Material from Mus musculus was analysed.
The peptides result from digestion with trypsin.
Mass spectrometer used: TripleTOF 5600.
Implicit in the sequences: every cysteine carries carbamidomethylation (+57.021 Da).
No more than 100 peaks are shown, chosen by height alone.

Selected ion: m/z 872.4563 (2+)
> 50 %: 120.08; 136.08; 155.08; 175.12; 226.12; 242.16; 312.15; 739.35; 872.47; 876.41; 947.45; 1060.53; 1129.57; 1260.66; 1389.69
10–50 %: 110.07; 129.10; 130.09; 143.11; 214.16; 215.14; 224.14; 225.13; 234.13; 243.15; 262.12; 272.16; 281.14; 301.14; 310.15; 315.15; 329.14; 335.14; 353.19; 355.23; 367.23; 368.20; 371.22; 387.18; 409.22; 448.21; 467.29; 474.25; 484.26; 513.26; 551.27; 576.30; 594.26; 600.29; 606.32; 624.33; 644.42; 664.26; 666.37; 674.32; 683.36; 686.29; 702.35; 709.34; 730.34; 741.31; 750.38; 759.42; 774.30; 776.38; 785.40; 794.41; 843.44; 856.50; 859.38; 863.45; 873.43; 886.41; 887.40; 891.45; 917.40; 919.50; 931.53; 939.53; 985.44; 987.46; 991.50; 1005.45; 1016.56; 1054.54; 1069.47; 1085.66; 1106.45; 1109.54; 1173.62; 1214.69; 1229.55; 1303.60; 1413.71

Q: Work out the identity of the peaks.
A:
y1	175.12
y4	576.30
y5	739.35
y6	876.41
y7	947.45
y8	1060.53
y9	1173.62
y10	1260.66
y11	1389.69
b3	355.23
b13^2	785.40
y6-NH3	859.38
b2-H2O	224.14
b2-NH3	225.13
b6-H2O	666.37
a2	214.16
p-H2O^2	863.45
imm H	110.07
imm Y	136.08

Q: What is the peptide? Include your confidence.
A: QLLESLLAHYCQLR
Conf.: 0.99
Next best: -

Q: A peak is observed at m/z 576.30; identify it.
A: m/z 576.30 represents y4, namely the last 4 residues (CQLR), charge 1+.